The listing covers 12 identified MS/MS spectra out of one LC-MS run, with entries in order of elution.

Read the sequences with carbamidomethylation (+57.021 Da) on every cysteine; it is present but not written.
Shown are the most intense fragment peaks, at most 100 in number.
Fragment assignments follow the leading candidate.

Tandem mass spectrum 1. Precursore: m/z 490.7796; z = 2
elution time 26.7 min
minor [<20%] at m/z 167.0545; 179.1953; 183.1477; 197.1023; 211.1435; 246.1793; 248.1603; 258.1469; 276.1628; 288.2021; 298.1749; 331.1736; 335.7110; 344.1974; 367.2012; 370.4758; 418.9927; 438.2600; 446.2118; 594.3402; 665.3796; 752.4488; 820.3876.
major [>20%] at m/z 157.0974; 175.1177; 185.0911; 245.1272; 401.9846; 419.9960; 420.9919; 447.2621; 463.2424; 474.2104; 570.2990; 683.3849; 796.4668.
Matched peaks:
mz,ion
248.16,y2
570.30,y5
683.38,y6
796.47,y7
447.26,y8 2+
185.09,b2
298.17,b3
367.20,b7 2+
665.38,y6-H2O
438.26,y8-H2O 2+
157.10,a2
Best hit: SPLINAHTK
Match probability: 99%
Modifications: none | Mass error: -0.4 ppm | Share of listed intensity explained: 36% | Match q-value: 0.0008

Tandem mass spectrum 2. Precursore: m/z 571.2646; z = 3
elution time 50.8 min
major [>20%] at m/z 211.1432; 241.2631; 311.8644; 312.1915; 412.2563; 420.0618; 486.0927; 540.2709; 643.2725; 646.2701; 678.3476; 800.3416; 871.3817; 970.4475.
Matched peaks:
mz,ion
643.27,y5
646.27,b6
800.34,b8
871.38,b9
970.45,b10
678.35,y6-CH4SO
Best hit: KEEGSDPGAVVYEGM[+15.9949]K
Match probability: 90%
Modifications: oxidation on M15 | Mass error: -3.0 ppm | Share of listed intensity explained: 57% | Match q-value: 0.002

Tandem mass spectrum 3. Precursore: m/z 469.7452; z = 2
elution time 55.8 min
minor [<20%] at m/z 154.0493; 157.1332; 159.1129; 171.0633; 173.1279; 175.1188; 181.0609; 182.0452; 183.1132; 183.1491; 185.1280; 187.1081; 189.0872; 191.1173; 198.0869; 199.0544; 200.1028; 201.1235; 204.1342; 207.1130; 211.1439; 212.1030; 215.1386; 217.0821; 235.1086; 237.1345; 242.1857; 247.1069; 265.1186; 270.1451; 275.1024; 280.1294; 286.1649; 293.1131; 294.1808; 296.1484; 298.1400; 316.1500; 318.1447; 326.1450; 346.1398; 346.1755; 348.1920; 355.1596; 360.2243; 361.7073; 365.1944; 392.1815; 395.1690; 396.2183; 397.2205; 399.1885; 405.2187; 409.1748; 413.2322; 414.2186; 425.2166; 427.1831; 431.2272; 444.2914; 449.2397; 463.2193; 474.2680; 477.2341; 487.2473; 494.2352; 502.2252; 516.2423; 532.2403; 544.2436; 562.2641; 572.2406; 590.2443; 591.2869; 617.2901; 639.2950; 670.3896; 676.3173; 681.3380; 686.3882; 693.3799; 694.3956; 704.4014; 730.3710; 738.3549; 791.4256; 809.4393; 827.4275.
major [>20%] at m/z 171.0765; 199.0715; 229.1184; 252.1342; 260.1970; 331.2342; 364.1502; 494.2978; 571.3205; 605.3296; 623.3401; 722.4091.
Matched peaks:
mz,ion
260.20,y2
331.23,y3
494.30,y4
623.34,y5
722.41,y6
361.71,y6 2+
809.44,y7
217.08,b2
316.15,b3
242.19,y2-H2O
605.33,y5-H2O
704.40,y6-H2O
791.43,y7-H2O
396.22,y7-H2O 2+
199.07,b2-H2O
298.14,b3-H2O
427.18,b4-H2O
590.24,b5-H2O
189.09,a2
157.13,internal AL-CO
159.11,internal SV-CO
185.13,internal AL
187.11,internal SV
201.12,internal VE-CO
207.11,internal YA-CO
229.12,internal VE
235.11,internal YA
265.12,internal EY-CO
275.10,internal EY-H2O
293.11,internal EY
346.14,internal EYA-H2O
348.19,internal YAL
364.15,internal EYA
392.18,internal VEY
463.22,internal VEYA
477.23,internal EYAL
Best hit: ESVEYALK
Match probability: 99%
Modifications: none | Mass error: +0.2 ppm | Share of listed intensity explained: 68% | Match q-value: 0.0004

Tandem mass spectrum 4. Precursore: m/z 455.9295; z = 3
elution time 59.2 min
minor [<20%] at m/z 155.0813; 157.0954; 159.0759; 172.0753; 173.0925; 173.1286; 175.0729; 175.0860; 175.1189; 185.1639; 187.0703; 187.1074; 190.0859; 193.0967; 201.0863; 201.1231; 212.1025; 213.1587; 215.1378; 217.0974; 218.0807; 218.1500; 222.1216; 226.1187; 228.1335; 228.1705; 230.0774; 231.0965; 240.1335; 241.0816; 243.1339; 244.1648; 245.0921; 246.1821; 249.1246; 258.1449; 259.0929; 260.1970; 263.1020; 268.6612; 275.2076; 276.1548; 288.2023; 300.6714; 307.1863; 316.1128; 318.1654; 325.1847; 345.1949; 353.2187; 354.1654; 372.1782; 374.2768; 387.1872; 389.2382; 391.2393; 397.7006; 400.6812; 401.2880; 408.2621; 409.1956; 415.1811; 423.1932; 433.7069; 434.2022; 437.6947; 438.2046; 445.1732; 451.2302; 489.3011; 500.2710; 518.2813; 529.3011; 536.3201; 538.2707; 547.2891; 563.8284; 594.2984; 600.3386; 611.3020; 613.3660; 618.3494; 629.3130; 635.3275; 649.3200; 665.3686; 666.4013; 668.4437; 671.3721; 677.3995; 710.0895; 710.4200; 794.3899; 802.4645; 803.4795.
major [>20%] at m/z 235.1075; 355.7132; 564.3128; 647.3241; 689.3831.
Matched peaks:
mz,ion
275.21,y2
374.28,y3
489.30,y4
618.35,y5
689.38,y6
345.19,y6 2+
802.46,y7
563.83,y10 2+
240.13,b2
451.23,b4
226.12,b4 2+
564.31,b5
677.40,b6
600.34,y5-H2O
300.67,y5-H2O 2+
671.37,y6-H2O
222.12,b2-H2O
434.20,b4-NH3
547.29,b5-NH3
536.32,a5
316.11,internal AED
325.18,internal PNL
415.18,internal AEDV
Best hit: [-17.0265]-QKPNLIAEDVKK
Match probability: 99%
Modifications: cyclisation to pyroglutamate on the N-terminus | Mass error: +0.2 ppm | Share of listed intensity explained: 30% | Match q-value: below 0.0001

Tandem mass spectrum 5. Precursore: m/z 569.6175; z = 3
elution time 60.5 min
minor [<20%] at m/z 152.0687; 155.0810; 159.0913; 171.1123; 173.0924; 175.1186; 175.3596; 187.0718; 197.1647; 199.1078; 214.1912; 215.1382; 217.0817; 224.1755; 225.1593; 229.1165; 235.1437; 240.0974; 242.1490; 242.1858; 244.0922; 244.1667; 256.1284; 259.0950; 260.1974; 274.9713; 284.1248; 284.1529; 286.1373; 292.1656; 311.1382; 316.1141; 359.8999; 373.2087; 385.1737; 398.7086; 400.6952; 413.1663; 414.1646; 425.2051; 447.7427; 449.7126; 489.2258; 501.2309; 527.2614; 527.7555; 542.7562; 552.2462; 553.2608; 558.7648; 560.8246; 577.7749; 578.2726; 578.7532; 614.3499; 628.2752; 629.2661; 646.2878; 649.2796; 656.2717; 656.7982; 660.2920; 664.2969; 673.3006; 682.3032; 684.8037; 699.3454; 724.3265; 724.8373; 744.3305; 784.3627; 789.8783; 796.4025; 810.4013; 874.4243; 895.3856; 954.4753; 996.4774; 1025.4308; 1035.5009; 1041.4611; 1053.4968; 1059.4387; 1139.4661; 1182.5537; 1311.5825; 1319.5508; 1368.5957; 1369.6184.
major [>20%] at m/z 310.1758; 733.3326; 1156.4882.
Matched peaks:
mz,ion
310.18,y2
425.21,y3
553.26,y4
682.30,y5
810.40,y6
996.48,y7
1053.50,y8
527.26,y8 2+
1182.55,y9
1311.58,y10
1368.60,y11
684.80,y11 2+
733.33,y12 2+
489.23,y12 3+
789.88,y13 2+
242.19,b2
699.35,b12 2+
292.17,y2-H2O
664.30,y5-H2O
1035.50,y8-H2O
724.33,y12-H2O 2+
224.18,b2-H2O
225.16,b2-NH3
214.19,a2
155.08,internal PG
187.07,internal GE
244.09,internal QD
284.12,internal PGE
316.11,internal GEE
413.17,internal PGEE
501.23,internal KEQD
159.09,immonium W
Best hit: KIPGEEGWKEQDYK
Match probability: 99%
Modifications: none | Mass error: -0.3 ppm | Share of listed intensity explained: 59% | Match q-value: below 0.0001

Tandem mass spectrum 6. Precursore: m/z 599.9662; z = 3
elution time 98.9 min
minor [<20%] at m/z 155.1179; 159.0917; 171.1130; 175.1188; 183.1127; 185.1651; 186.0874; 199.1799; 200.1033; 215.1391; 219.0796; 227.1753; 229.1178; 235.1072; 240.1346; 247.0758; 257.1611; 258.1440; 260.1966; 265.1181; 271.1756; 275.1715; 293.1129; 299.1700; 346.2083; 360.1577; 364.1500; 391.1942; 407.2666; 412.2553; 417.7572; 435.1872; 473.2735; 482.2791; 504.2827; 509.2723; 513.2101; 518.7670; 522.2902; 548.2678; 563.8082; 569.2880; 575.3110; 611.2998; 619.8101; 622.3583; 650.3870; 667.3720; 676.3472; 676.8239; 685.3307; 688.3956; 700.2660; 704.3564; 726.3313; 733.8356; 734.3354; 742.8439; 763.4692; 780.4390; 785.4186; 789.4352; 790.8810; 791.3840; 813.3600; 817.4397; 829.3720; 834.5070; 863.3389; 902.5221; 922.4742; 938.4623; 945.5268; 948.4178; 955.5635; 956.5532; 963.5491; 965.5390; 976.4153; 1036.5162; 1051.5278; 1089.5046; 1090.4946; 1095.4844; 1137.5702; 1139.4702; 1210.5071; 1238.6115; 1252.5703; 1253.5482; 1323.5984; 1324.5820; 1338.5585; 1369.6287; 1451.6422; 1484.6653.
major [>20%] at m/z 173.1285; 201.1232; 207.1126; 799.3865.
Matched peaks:
mz,ion
275.17,y2
346.21,y3
509.27,y4
622.36,y5
785.42,y6
922.47,y7
1036.52,y8
518.77,y8 2+
1137.57,y9
569.29,y9 2+
1238.61,y10
619.81,y10 2+
685.33,y11 2+
742.84,y12 2+
799.39,y13 2+
201.12,b2
257.16,y2-H2O
258.14,y2-NH3
611.30,y10-NH3 2+
676.82,y11-NH3 2+
733.84,y12-H2O 2+
734.34,y12-NH3 2+
790.88,y13-NH3 2+
183.11,b2-H2O
173.13,a2
200.10,internal AQ
219.08,internal DM-CO
229.12,internal ID
247.08,internal DM
360.16,internal IDM
791.38,y13-NH3 2+ isotope
Best hit: TVIDMTTNHYLYAQK
Match probability: 99%
Modifications: none | Mass error: +0.0 ppm | Share of listed intensity explained: 55% | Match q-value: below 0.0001
Probably co-isolated: AYEALKDFIK, 2+, precursor 599.33. Ions: b2 235.11, y2 260.20, b3 364.15, y3 407.27, b4 435.19, y4 522.29, b5 548.27, y5 650.39, y6 763.47, y7 834.51, b8 938.46, y8 963.55

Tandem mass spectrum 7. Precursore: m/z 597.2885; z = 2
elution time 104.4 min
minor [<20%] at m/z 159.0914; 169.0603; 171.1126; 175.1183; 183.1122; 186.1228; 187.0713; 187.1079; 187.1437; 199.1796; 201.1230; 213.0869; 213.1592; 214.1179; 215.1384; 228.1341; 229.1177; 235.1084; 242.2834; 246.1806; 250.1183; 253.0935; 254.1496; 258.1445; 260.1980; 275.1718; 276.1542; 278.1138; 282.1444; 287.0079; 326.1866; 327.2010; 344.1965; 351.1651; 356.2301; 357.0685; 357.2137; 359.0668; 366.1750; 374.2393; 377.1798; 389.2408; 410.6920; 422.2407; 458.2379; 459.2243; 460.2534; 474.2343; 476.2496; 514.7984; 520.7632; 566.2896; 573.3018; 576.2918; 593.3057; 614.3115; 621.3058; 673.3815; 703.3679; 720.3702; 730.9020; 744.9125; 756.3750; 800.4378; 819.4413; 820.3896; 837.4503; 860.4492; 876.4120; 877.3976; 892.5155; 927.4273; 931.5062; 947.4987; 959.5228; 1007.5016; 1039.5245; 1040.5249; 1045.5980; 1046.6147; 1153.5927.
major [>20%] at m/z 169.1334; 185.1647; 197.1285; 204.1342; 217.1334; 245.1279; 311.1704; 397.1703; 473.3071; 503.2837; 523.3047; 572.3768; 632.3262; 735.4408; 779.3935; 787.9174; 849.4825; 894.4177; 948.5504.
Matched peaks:
mz,ion
276.15,y2
389.24,y3
503.28,y4
632.33,y5
779.39,y6
894.42,y7
1007.50,y8
187.07,b2
258.14,y2-H2O
614.31,y5-H2O
876.41,y7-H2O
877.40,y7-NH3
169.06,b2-H2O
282.14,b3-H2O
397.17,b4-H2O
Best hit: EGLDFENLEK
Match probability: 90%
Modifications: none | Mass error: +1.1 ppm | Share of listed intensity explained: 14% | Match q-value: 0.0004
Probably co-isolated: FPVNYVVQVK, 2+, precursor 596.84. Ions: b2 245.13, y2 246.18, b3 344.20, y3 374.24, b4 458.24, y4 473.31, y5 572.38, b5 621.31, b6 720.37, y6 735.44, b7 819.44, y7 849.48, b8 947.50, y8 948.55, y9 1045.60

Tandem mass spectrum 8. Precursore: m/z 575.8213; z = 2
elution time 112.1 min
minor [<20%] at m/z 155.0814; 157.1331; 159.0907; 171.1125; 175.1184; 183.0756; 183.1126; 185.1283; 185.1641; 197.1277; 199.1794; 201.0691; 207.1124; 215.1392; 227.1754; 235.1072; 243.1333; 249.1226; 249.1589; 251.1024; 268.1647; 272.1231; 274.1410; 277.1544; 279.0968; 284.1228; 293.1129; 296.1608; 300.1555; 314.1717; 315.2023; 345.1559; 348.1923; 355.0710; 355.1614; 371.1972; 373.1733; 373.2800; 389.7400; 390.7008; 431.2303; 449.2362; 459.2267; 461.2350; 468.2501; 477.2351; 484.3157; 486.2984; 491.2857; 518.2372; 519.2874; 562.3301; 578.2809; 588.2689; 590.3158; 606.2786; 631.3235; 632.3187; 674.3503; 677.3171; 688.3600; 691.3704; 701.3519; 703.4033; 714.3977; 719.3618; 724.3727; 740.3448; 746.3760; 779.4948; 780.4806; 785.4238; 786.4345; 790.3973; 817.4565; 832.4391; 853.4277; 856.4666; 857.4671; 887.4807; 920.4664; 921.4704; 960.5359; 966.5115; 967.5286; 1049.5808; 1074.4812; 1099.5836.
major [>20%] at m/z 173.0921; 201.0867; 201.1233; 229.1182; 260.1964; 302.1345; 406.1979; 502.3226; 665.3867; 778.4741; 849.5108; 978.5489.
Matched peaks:
mz,ion
260.20,y2
373.28,y3
502.32,y4
665.39,y5
778.47,y6
389.74,y6 2+
849.51,y7
978.55,y8
1049.58,y9
173.09,b2
302.13,b3
373.17,b4
484.32,y4-H2O
960.54,y8-H2O
155.08,b2-H2O
284.12,b3-H2O
355.16,b4-H2O
468.25,b5-H2O
274.14,a3
157.13,internal AL-CO
183.08,internal AE-H2O
185.13,internal AL
199.18,internal II-CO
201.09,internal AE
215.14,internal EI-CO
227.18,internal II
243.13,internal EI
249.16,internal LY-CO
272.12,internal AEA
277.15,internal LY
293.11,internal YE
296.16,internal EAL-H2O
314.17,internal EAL
348.19,internal ALY
406.20,internal LYE
477.24,internal EALY
Best hit: TAEALYEIIK
Match probability: 99%
Modifications: none | Mass error: -0.1 ppm | Share of listed intensity explained: 64% | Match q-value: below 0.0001
Probably co-isolated: DLAAFIM[+15.9949]SHK, 2+, precursor 574.79. Ions: b2 229.12, b3 300.16, y4 518.24, y5 631.32, y8 920.47

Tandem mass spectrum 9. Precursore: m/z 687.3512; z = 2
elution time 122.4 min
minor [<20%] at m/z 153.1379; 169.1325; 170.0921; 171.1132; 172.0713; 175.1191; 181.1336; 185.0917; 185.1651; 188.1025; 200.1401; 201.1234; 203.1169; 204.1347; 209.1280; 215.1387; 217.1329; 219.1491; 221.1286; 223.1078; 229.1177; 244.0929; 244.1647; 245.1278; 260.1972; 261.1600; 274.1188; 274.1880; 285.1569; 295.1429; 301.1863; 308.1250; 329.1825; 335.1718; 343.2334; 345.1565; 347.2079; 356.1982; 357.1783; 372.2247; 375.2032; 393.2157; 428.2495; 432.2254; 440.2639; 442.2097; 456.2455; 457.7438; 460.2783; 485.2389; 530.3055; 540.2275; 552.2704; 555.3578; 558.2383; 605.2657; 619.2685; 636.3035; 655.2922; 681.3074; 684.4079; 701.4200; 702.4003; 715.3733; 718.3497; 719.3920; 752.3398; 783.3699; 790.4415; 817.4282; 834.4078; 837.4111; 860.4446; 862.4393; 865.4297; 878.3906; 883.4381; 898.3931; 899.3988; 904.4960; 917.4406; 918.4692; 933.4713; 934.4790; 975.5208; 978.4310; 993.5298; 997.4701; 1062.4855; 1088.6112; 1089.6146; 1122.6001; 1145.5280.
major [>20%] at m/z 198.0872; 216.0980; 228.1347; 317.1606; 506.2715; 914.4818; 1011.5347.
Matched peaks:
mz,ion
260.20,y2
460.28,y4
702.40,y6
817.43,y7
914.48,y8
457.74,y8 2+
1011.53,y9
506.27,y9 2+
216.10,b3
993.53,y9-H2O
198.09,b3-H2O
345.16,b4-H2O
442.21,b5-H2O
188.10,a3
655.29,internal PDLEEA
681.31,internal PPDLEE
Best hit: GGTFPPDLEEAIK
Match probability: 99%
Modifications: none | Mass error: +0.3 ppm | Share of listed intensity explained: 40% | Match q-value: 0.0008
Probably co-isolated: GGLFVDFNEM[+15.9949]VK, 2+, precursor 686.33. Ions: b3 228.13, b4 375.20, y3 393.22, y5 636.30, y6 783.37, y7 898.39, y8 997.47

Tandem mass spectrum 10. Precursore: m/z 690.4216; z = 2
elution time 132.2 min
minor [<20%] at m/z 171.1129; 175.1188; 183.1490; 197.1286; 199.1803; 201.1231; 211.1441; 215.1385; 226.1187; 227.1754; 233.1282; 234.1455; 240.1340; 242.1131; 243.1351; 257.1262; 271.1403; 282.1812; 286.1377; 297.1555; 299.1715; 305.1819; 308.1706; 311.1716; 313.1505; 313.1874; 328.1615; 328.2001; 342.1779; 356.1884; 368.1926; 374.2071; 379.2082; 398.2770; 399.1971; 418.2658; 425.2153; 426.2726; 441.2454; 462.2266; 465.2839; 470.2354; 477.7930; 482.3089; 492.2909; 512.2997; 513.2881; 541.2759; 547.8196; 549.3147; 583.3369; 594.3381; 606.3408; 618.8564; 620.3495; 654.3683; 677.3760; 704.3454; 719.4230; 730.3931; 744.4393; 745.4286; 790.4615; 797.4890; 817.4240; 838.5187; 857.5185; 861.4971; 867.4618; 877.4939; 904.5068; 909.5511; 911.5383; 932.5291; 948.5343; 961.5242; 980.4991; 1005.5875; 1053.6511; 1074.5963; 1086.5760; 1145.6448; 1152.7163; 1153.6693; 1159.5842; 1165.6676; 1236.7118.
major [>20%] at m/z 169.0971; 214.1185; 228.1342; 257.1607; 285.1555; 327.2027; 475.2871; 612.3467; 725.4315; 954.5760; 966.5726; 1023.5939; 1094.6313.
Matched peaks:
mz,ion
175.12,y1
482.31,y4
744.44,y6
857.52,y7
954.58,y8
477.79,y8 2+
1053.65,y9
1152.72,y10
228.13,b2
327.20,b3
426.27,b4
465.28,y4-NH3
398.28,a4
Best hit: INVVPLYVPPLR
Match probability: 99%
Modifications: none | Mass error: -3.6 ppm | Share of listed intensity explained: 20% | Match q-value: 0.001

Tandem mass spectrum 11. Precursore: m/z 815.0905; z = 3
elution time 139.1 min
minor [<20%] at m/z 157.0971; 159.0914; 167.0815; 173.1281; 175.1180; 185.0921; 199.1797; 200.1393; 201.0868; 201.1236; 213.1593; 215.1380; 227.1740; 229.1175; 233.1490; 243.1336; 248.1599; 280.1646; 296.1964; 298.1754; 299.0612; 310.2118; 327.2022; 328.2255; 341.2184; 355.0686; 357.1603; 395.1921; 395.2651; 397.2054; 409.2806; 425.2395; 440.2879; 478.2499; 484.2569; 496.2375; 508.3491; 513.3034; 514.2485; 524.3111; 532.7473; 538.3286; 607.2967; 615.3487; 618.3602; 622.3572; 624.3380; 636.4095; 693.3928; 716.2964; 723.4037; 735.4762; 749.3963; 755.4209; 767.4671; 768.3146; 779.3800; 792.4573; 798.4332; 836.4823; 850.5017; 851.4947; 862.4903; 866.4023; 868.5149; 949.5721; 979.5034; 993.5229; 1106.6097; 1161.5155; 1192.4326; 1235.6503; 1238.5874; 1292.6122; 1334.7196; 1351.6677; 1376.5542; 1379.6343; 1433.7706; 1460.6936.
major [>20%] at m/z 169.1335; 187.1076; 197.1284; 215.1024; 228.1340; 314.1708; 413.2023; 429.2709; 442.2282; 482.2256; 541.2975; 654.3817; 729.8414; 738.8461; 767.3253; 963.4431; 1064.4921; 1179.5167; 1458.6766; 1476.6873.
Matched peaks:
mz,ion
248.16,y2
478.25,y4
607.30,y5
767.33,y6
963.44,y8
482.23,y8 2+
1064.49,y9
532.75,y9 2+
1179.52,y10
1292.61,y11
1379.63,y12
1476.69,y13
738.85,y13 2+
215.10,b2
314.17,b3
442.23,b4
541.30,b5
654.38,b6
767.47,b7
868.51,b8
1161.52,y10-H2O
1458.68,y13-H2O
729.84,y13-H2O 2+
779.38,y14-H2O 2+
850.50,b8-H2O
851.49,b8-NH3
949.57,b9-H2O
187.11,a2
513.30,a5
157.10,internal PS-CO
167.08,internal PS-H2O
169.13,internal VP-CO
173.13,internal TV-CO
185.09,internal PS
197.13,internal VP
199.18,internal II-CO
200.14,internal VQ-CO
201.12,internal TV
213.16,internal VI
215.14,internal IT
227.17,internal II
228.13,internal VQ
229.12,internal LD
280.16,internal TVP-H2O
298.18,internal TVP
310.21,internal IIT-H2O
327.20,internal VVQ
328.23,internal IIT
341.22,internal QVI
357.16,internal PVC
413.20,internal PSLD
440.29,internal VQVI
514.25,internal PSLDT
716.30,internal PVCETE
Best hit: DVVQVIITVPSLDTPVCETETK
Match probability: 99%
Modifications: only the fixed ones | Mass error: -2.7 ppm | Share of listed intensity explained: 71% | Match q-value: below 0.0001

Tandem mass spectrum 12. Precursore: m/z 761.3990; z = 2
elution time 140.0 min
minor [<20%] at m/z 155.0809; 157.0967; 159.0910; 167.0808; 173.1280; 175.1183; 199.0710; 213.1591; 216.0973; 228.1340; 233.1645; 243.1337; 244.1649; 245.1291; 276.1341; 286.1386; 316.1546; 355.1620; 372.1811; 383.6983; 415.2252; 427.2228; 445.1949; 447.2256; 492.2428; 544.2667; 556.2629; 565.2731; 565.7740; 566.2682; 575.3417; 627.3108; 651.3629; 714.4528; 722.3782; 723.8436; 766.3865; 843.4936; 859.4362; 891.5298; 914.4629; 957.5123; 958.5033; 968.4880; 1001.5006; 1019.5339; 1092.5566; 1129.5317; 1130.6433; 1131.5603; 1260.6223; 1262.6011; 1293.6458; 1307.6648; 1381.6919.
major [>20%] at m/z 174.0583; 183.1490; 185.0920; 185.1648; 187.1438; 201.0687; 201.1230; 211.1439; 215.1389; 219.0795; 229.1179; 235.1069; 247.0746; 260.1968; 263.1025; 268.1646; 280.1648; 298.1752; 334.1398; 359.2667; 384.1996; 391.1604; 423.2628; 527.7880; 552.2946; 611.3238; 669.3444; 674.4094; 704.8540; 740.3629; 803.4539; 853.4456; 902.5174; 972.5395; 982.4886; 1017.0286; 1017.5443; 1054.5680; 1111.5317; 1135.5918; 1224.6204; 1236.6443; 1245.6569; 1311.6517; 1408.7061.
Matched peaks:
mz,ion
260.20,y2
423.26,y3
611.32,y5
740.36,y6
853.45,y7
427.22,y7 2+
982.49,y8
1111.53,y9
556.26,y9 2+
1224.62,y10
1311.65,y11
1408.71,y12
704.85,y12 2+
211.14,b2
298.18,b3
669.34,b6
968.49,b9
1262.60,b11
1293.65,y11-H2O
280.16,b3-H2O
183.15,a2
Best hit: LPSLEELEGMYLK
Match probability: 99%
Modifications: none | Mass error: +2.5 ppm | Share of listed intensity explained: 32% | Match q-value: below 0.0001

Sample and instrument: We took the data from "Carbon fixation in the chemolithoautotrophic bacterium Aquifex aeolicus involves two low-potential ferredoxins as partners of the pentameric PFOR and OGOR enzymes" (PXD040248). The biological source of the sample is Aquifex aeolicus. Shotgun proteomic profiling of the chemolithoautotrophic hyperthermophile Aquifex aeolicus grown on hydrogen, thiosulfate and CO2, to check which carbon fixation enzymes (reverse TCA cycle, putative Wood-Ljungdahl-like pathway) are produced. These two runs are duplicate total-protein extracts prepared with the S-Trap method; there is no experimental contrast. Sample conditions: strain: VF5; material: cells; medium: SME mineral medium with thiosulfate under H2/CO2; time: late exponential phase; extract: total protein extract (5% SDS), S-Trap digestion. Cleavage enzyme: trypsin. Tandem mass spectra were obtained on Q Exactive by means of HCD fragmentation.